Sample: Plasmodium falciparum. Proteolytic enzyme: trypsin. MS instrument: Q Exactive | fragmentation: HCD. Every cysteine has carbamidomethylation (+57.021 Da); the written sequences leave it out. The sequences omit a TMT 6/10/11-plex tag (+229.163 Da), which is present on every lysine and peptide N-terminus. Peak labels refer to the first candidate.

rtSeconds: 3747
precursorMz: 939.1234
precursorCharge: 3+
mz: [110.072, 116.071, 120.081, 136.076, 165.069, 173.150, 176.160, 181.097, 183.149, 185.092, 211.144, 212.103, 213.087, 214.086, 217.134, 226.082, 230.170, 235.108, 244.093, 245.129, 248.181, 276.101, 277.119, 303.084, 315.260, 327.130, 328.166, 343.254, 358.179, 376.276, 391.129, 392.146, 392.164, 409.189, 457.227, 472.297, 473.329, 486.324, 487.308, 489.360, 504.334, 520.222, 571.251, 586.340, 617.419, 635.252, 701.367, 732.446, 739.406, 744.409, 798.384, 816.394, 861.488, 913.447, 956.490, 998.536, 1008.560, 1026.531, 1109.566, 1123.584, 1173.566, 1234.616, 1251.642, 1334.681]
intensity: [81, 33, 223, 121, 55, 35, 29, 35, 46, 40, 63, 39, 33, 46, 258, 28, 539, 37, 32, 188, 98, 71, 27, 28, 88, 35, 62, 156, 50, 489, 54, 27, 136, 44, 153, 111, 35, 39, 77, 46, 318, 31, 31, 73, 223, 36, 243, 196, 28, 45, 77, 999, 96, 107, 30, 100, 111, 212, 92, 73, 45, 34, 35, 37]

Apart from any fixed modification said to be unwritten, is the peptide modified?
Yes, list oxidation on M8 and oxidation on M11.

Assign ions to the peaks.
376.276 → y1 +K
504.334 → y2 +Q
617.419 → y3 +I
732.446 → y4 +D
861.488 → y5 +E
1008.560 → y6 +F
1123.584 → y7 +D
1251.642 → y8 +Q
343.254 → b1 +I
472.297 → b2 +E
586.340 → b3 +N
701.367 → b4 +D
816.394 → b5 +D
913.447 → b6 +P
1026.531 → b7 +L
1173.566 → b8 +M[+15.9949]
486.324 → y2-H2O
487.308 → y2-NH3
1234.616 → y8-NH3
1334.681 → y9-CH4SO
798.384 → b5-H2O
1109.566 → b8-CH4SO
315.260 → a1
998.536 → a7
183.149 → internal PL-CO
185.092 → internal DP-CO
211.144 → internal PL
213.087 → internal DP
217.134 → internal PF-CO
226.082 → internal EN-H2O
244.093 → internal EN
245.129 → internal PF
276.101 → internal M[+15.9949]Q
277.119 → internal FE
358.179 → internal PLM[+15.9949]
391.129 → internal M[+15.9949]QD
392.146 → internal DFE
392.164 → internal M[+15.9949]PF
520.222 → internal PFM[+15.9949]Q
635.252 → internal PFM[+15.9949]QD
120.081 → immonium F
230.170 → cleaved tag

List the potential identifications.
- IENDDPLM[+15.9949]PFM[+15.9949]QDFEDIQK | 98%

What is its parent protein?
Aspartic acid-rich protein (ARP, Q8I9F4), residues 20 to 38 (not unique: other genes encoding it, 1).

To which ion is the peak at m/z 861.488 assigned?
The annotation at m/z 861.488 is y5, which stands for the last 5 residues (EDIQK), charge 1+.

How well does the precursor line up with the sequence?
Theory gives m/z 939.1239; the error is then -0.5 ppm.

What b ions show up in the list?
b1, b2, b3, b4, b5, b6, b7 and b8.